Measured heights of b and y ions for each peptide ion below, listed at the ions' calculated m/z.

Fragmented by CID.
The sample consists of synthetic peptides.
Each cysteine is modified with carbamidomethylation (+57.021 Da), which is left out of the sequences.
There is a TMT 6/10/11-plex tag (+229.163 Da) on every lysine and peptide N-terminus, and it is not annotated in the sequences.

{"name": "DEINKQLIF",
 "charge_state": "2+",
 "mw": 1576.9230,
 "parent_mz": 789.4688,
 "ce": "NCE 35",
 "mz": [345.1971,474.2397,529.8160,587.3238,593.8452,650.3873,701.3668,706.9293,877.5709,991.6138,1058.6246,1104.6979,1186.6832,1233.7405],
 "intensity": [0.06,0.07,0.06,0.03,0.52,1.00,0.03,0.71,0.03,0.05,0.02,0.04,0.01,0.04],
 "ann": ["b1","b2","b5²⁺","b3","b6²⁺","b7²⁺","b4","b8²⁺","y5","y6","b5","y7","b6","y8"]}

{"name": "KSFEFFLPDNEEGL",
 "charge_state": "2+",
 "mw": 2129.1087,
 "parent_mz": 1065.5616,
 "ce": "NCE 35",
 "mz": [587.4281,674.4601,679.3997,727.9260,773.3312,785.4395,821.5286,842.4610,886.4153,906.9822,950.5712,971.5035,1000.0143,1033.4836,1097.6395,1180.5521,1244.7080,1357.7920,1569.8717],
 "intensity": [0.04,0.01,0.23,0.02,0.38,0.23,0.13,0.09,0.10,0.18,0.12,0.27,0.16,0.03,0.11,0.01,0.33,1.00,0.04],
 "ann": ["b1","b2","b7²⁺","b8²⁺","y7","b9²⁺","b3","b10²⁺","y8","b11²⁺","b4","b12²⁺","b13²⁺","y9","b5","y10","b6","b7","b9"]}

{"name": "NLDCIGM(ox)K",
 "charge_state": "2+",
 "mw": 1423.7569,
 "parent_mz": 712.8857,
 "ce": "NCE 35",
 "mz": [344.2131,376.2757,457.2972,523.3112,541.2828,572.3242,580.3326,693.4167,732.3548,845.4388,853.4473,902.4603,968.4742,1049.4957,1081.5583],
 "intensity": [0.15,0.15,0.12,0.02,0.02,1.00,0.18,0.04,0.10,0.17,0.46,0.05,0.08,0.07,0.09],
 "ann": ["b1","y1","b2","y2","y7²⁺","b3","y3","y4","b4","b5","y5","b6","y6","b7","y7"]}

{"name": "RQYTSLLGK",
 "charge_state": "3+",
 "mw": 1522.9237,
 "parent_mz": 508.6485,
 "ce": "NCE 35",
 "mz": [257.6686,273.6943,339.2003,373.7523,376.2757,386.2713,389.7241,424.2762,433.2972,489.7821,546.3813,574.8349,659.4653,677.3932,746.4974,778.4409,847.5450,865.4730,978.5570,1010.6083,1091.6411],
 "intensity": [0.02,0.02,0.01,0.01,0.27,0.03,0.04,0.07,1.00,0.54,0.86,0.07,0.09,0.02,0.08,0.01,0.03,0.03,0.07,0.01,0.01],
 "ann": ["b2²⁺","y3²⁺","b3²⁺","y5²⁺","y1","b1","b4²⁺","y6²⁺","y2","b6²⁺","y3","b8²⁺","y4","b3","y5","b4","y6","b5","b6","y7","b7"]}

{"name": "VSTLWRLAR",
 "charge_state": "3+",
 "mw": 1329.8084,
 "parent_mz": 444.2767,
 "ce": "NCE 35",
 "mz": [175.1190,246.1561,258.1743,329.2386,351.2139,359.2401,407.7560,416.2707,458.2798,486.7950,501.7958,515.3412,517.3184,543.3371,578.8557,630.4024,701.4205,816.4817,1002.5844],
 "intensity": [0.34,0.13,0.04,0.13,0.12,0.63,0.09,0.19,0.04,0.54,0.22,0.52,0.82,0.28,1.00,0.78,0.03,0.06,0.01],
 "ann": ["y1","y2","y4²⁺","b1","y5²⁺","y3","y6²⁺","b2","y7²⁺","b6²⁺","y8²⁺","y4","b3","b7²⁺","b8²⁺","b4","y5","b5","y8"]}

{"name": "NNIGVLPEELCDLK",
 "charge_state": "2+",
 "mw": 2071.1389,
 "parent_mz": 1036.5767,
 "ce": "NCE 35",
 "mz": [344.2131,376.2757,458.2561,489.3598,571.3401,604.3867,628.3616,727.4300,764.4174,840.5141,877.5015,1006.5441,1066.6094,1135.5867,1195.6520,1232.6394,1308.7361,1345.7235,1444.7919,1468.7667,1501.8134,1583.7937,1614.8975,1696.8777,1728.9403],
 "intensity": [0.03,0.07,0.15,0.33,0.16,0.04,0.27,0.55,0.06,0.65,0.13,0.10,0.05,0.02,0.08,1.00,0.04,0.42,0.06,0.03,0.36,0.33,0.06,0.06,0.04],
 "ann": ["b1","y1","b2","y2","b3","y3","b4","b5","y4","b6","y5","y6","b8","y7","b9","y8","b10","y9","y10","b11","y11","b12","y12","b13","y13"]}

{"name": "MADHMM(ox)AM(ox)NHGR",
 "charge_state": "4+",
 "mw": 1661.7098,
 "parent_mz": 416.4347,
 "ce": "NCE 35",
 "mz": [175.1190,185.1033,232.1404,327.1351,342.6705,351.1610,361.2107,369.1993,372.8214,408.1907,424.6787,477.8661,481.7084,483.2422,490.1990,517.2270,547.2748,558.7284,647.7661,684.3337],
 "intensity": [0.05,0.05,0.16,0.05,0.32,0.16,0.05,0.11,0.16,1.00,0.05,0.11,0.16,0.11,0.26,0.16,0.26,0.05,0.05,0.05],
 "ann": ["y1","y3²⁺","y2","y8³⁺","b4²⁺","y6²⁺","b1","y3","y9³⁺","b5²⁺","y7²⁺","b10³⁺","b6²⁺","y4","y8²⁺","b7²⁺","b3","y9²⁺","b9²⁺","b4"]}

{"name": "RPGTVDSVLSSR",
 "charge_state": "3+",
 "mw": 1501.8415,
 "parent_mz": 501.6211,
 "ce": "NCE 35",
 "mz": [175.1190,193.6393,262.1510,270.6764,321.2003,349.1830,370.7345,386.2713,428.2479,462.2671,471.7639,483.3241,521.2982,559.2960,561.3355,577.8402,621.3562,641.3932,648.3675,664.8722,763.3945,862.4629,1041.5890],
 "intensity": [0.04,0.01,0.01,0.01,0.02,0.07,0.02,0.02,1.00,0.20,0.11,0.02,0.13,0.01,0.06,0.22,0.13,0.01,0.41,0.09,0.08,0.02,0.01],
 "ann": ["y1","b1²⁺","y2","b3²⁺","b4²⁺","y3","b5²⁺","b1","b6²⁺","y4","b7²⁺","b2","b8²⁺","y11²⁺","y5","b9²⁺","b10²⁺","b4","y6","b11²⁺","y7","y8","b8"]}

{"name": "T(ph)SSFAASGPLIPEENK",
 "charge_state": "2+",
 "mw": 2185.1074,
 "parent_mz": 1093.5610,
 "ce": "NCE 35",
 "mz": [376.2757,411.1842,490.3187,619.3613,732.3167,748.4039,803.3538,844.9565,845.4566,874.3909,958.5406,961.4230,1018.4444,1071.6248,1168.6775,1225.6990,1228.5812,1312.7310,1341.6653,1383.7681,1454.8052,1601.8737,1688.9056,1696.8032,1775.9377],
 "intensity": [0.03,0.03,0.05,0.06,0.02,0.02,0.07,0.05,1.00,0.09,0.10,0.02,0.04,0.02,0.12,0.18,0.06,0.13,0.33,0.08,0.05,0.02,0.02,0.01,0.05],
 "ann": ["y1","b1","y2","y3","b4","y4","b5","y14²⁺","y5","b6","y6","b7","b8","y7","y8","y9","b10","y10","b11","y11","y12","y13","y14","b14","y15"]}

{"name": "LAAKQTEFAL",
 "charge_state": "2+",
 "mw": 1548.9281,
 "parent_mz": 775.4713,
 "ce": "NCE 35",
 "mz": [343.2543,414.2914,485.3285,536.3500,580.2977,600.8713,604.3478,674.4055,708.3563,709.9240,842.5864,970.6450,1065.6141,1071.6926,1136.6512,1200.7352,1207.6884],
 "intensity": [0.09,0.07,0.12,0.13,0.04,0.88,0.02,1.00,0.07,0.87,0.04,0.05,0.05,0.03,0.06,0.03,0.12],
 "ann": ["b1","b2","b3","b6²⁺","y5","b7²⁺","y9²⁺","b8²⁺","y6","b9²⁺","b4","b5","y7","b6","y8","b7","y9"]}

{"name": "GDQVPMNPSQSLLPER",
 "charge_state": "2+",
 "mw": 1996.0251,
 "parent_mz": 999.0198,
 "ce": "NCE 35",
 "mz": [287.1917,401.2143,402.2186,514.2984,530.2772,627.3824,629.3456,714.4145,726.3984,842.4730,857.4388,929.5051,971.4818,1026.5579,1140.6007,1155.5665,1271.6412,1283.6251,1368.6940,1370.6572,1467.7625,1483.7412,1595.8210,1596.8253,1822.9207],
 "intensity": [0.01,0.12,0.55,0.06,0.55,0.02,0.55,0.06,0.05,0.04,0.08,0.02,0.34,0.33,0.09,0.02,0.04,0.04,1.00,0.44,0.07,0.04,0.13,0.28,0.04],
 "ann": ["b1","y3","b2","y4","b3","y5","b4","y6","b5","y7","b6","y8","b7","y9","y10","b9","y11","b10","y12","b11","y13","b12","y14","b13","b15"]}